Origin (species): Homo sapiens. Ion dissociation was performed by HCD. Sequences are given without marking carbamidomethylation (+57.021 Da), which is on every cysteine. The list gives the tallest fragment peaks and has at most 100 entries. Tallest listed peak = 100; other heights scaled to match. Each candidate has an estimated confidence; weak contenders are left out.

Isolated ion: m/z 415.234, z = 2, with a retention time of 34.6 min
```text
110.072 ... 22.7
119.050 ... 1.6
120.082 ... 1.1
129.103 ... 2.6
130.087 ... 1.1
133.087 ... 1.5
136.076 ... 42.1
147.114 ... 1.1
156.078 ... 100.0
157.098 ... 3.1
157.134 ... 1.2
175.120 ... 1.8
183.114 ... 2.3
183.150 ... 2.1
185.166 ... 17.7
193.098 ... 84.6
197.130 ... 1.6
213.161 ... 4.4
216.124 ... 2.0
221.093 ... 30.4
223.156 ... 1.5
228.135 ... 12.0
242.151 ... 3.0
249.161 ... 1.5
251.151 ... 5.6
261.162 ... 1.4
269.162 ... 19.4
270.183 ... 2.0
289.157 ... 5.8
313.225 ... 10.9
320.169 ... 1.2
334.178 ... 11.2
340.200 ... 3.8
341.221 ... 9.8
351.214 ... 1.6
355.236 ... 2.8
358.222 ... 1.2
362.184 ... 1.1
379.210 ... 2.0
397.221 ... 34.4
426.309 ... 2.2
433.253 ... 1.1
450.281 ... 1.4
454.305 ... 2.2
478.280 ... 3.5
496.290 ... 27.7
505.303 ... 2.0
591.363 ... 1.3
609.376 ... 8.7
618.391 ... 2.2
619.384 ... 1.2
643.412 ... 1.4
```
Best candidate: GYIVGAIH
Match confidence: 99%
Mods: none; Monoisotopic mass: 828.4494 Da; Explained intensity: 87%; Backbone bonds with an ion: 6 of 7; Taxon: Homo sapiens; Measured neutral mass: 828.453 Da
Interpreted peaks: 110.072: imm(H) | 129.103: int. VG-28 | 136.076: imm(Y) | 156.078: y1 | 157.098: int. VG | 185.166: int. IV-28 | 193.098: a2 | 213.161: int. IV | 221.093: b2 | 228.135: int. VGA | 242.151: int. GAI | 251.151: y2-18 | 269.162: y2 | 270.183: int. IVG | 334.178: b3 | 340.200: y3 | 341.221: int. IVGA | 379.210: y4-18 | 397.221: y4 | 496.290: y5 | 609.376: y6